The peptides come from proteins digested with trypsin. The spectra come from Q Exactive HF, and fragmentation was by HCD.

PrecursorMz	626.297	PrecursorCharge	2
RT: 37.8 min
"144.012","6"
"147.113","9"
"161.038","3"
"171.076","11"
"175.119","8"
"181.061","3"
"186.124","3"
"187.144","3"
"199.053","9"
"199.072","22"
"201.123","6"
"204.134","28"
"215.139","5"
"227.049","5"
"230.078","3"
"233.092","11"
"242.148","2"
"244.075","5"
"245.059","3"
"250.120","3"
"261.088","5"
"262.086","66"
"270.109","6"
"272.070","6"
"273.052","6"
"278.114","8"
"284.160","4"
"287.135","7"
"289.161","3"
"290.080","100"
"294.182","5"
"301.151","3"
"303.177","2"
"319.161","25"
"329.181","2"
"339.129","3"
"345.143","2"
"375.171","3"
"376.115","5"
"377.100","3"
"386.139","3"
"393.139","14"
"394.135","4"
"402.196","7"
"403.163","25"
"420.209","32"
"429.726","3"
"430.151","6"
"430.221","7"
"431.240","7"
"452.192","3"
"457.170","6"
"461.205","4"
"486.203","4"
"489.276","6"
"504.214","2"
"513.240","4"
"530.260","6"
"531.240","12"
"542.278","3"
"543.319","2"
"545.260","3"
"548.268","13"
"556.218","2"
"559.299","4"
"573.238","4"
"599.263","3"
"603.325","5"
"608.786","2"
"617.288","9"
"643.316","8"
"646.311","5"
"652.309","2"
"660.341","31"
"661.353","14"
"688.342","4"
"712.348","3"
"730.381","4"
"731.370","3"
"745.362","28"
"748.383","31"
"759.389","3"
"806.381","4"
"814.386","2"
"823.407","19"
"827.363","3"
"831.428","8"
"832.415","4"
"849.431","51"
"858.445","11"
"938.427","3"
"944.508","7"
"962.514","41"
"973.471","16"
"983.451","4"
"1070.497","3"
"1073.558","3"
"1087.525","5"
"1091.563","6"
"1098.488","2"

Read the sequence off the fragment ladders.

The precursor at m/z 626.297, charge 2+, has a neutral mass of 1250.579 Da.

y series | from C-terminus | start H2O + H+ (19.018):
y1 147.113: +128.095 = K
y2 204.134: +57.021 = G
y3 319.161: +115.027 = possibly D
y4 420.209: +101.048 = T
y5 548.268: +128.059 = Q
y6 661.353: +113.085 = L/I
y7 748.383: +87.030 = S
y8 849.431: +101.048 = T
y9 962.514: +113.083 = L/I
y10 1091.563: +129.049 = E
From the last y ion to the whole peptide (MH+): 160.02 = C(+57.02)

The b-ion series, read from the N-terminus, with a start of 1.007 (one proton):
b2 290.080: +289.073 = a gap that could be C(+57.02) + E
b3 403.163: +113.083 = L/I
b4 504.214: +101.051 = T

From these steps alone: C[Carbamidomethyl]ELTSLQT[gap 115.027]GK. Read L as L or I.

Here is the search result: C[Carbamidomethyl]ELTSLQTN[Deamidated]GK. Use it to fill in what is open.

115.027 = N[Deamidated] (calculated 115.027)
Whole peptide: calculated 1250.581 Da, measured 1250.579.

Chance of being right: 99%
Peak assignments: y1+ 147.113 | y2+ 204.134 | y3+ 319.161 | y4+ 420.209 | y5+ 548.268 | y6+ 661.353 | y7+ 748.383 | y8+ 849.431 | y9+ 962.514 | y10+ 1091.563 | b2+ 290.080 | b3+ 403.163 | b4+ 504.214 | y2-H2O+ 186.124 | y3-H2O+ 301.151 | y4-H2O+ 402.196 | y5-H2O+ 530.260 | y5-NH3+ 531.240 | y8-H2O+ 831.428 | y9-H2O+ 944.508 | b2-H2O+ 272.070 | b4-H2O+ 486.203 | b5-H2O+ 573.238 | a2+ 262.086 | a3+ 375.171 | parent-H2O++ 617.288 | internal LT-CO 187.144 | internal SL 201.123 | internal LT 215.139 | internal LQ 242.148 | internal SLQ 329.181 | internal QTN[Deamidated] 345.143